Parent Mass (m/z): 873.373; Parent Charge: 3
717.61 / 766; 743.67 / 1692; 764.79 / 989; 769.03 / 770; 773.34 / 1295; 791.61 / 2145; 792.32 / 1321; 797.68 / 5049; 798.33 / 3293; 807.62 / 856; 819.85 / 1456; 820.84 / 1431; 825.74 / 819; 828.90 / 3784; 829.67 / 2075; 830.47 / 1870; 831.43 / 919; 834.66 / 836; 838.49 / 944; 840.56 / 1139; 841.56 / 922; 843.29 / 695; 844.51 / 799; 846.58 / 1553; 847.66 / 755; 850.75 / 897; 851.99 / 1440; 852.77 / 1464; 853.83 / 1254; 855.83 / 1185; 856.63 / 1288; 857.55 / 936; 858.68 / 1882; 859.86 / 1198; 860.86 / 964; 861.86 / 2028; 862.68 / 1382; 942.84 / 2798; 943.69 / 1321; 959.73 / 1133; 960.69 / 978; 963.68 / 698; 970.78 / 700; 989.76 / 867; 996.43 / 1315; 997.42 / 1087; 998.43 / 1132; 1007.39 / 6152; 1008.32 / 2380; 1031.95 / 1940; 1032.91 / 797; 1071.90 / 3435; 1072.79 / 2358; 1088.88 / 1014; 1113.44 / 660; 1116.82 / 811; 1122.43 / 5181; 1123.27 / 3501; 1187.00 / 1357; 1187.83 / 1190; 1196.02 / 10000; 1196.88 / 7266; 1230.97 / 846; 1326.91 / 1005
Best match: VEFTEEEVQM(+15.99)FYEEGDVDHNR (probable)
Modifications: oxidation on M10 | Chemical formula: C112H160N28O43S | Calculated monoisotopic mass: 2617.0915 Da | From protein: EF-hand domain-containing protein (SELMODRAFT_429138, D8T566) | Species: Selaginella moellendorffii | Measured neutral mass: 2617.097 Da
Labelled peaks: y19(3+) 797.68; y16(2+) 1007.39; y17(2+) 1071.90; y18(2+) 1122.43

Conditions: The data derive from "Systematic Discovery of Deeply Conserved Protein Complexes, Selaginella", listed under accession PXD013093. Species: Selaginella moellendorffii. The sample: run type: fraction series; material: green tissue; extract: native protein extract, size exclusion chromatography; fraction: SEC fraction 26. Digestion: trypsin. Instrument used: Orbitrap Fusion Lumos. Fragment masses are of low resolution, good to about 0.5 m/z.